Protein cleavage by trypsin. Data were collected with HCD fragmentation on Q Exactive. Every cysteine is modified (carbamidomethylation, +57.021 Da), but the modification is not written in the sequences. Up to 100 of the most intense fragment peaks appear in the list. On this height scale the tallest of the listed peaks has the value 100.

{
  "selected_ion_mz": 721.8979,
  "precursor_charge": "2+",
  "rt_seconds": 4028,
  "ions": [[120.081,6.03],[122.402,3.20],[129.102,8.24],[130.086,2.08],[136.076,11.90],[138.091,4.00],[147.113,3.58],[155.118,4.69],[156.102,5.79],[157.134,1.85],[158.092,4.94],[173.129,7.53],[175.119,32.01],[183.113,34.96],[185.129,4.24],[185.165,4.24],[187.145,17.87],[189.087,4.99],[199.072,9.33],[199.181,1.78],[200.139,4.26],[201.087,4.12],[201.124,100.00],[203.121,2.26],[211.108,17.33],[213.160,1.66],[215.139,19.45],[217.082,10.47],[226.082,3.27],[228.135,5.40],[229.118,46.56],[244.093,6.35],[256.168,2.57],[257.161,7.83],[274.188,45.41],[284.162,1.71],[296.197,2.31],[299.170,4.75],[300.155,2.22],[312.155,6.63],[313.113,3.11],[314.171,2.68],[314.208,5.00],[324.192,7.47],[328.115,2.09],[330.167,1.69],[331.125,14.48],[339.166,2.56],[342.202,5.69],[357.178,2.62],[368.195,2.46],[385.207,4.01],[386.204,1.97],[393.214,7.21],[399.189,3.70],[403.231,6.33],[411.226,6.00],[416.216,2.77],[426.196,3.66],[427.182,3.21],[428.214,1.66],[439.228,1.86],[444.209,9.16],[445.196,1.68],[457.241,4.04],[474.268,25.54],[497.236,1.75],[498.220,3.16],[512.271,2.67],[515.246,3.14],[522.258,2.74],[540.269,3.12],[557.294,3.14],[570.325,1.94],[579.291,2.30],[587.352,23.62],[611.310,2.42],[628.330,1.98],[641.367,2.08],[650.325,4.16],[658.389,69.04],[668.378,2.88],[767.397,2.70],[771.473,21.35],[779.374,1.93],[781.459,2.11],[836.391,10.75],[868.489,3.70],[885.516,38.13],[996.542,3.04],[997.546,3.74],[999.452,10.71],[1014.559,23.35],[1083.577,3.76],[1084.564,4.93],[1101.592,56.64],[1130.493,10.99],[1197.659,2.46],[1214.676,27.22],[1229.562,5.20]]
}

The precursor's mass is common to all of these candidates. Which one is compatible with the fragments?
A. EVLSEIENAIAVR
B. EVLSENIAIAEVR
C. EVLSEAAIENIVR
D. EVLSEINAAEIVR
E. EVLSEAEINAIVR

The answer is B, EVLSENIAIAEVR.

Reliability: high
Peaks accounted for: [(157.13, "int IA-CO"), (158.09, "y1-NH3"), (175.12, "y1"), (185.13, "int IA"), (185.17, "int VL-CO"), (189.09, "int SE-CO"), (199.07, "int SE-H2O"), (200.14, "int NI-CO"), (201.09, "int AE"), (201.12, "a2"), (211.11, "b2-H2O"), (213.16, "int VL"), (217.08, "int SE"), (226.08, "int EN-H2O"), (228.14, "int NI"), (229.12, "b2"), (244.09, "int EN"), (256.17, "int AIA"), (257.16, "y2-NH3"), (274.19, "y2"), (299.17, "int NIA"), (300.16, "int AEV"), (312.16, "int LSE-H2O"), (313.11, "int SEN-H2O"), (314.17, "int IAE"), (314.21, "a3"), (324.19, "b3-H2O"), (330.17, "int LSE"), (331.13, "int SEN"), (339.17, "int ENI-H2O"), (342.20, "b3"), (357.18, "int ENI"), (385.21, "int AIAE"), (386.20, "y3-NH3"), (403.23, "y3"), (411.23, "b4-H2O"), (428.21, "int ENIA"), (444.21, "int LSEN"), (457.24, "y4-NH3"), (474.27, "y4"), (540.27, "b5-H2O"), (570.33, "y5-NH3"), (587.35, "y5"), (641.37, "y6-NH3"), (658.39, "y6"), (767.40, "b7-H2O"), (771.47, "y7"), (868.49, "y8-NH3"), (885.52, "y8"), (996.54, "y9-H2O"), (997.55, "y9-H2O M+1"), (1014.56, "y9"), (1083.58, "y10-H2O"), (1084.56, "y10-NH3"), (1101.59, "y10"), (1197.66, "y11-NH3"), (1214.68, "y11")]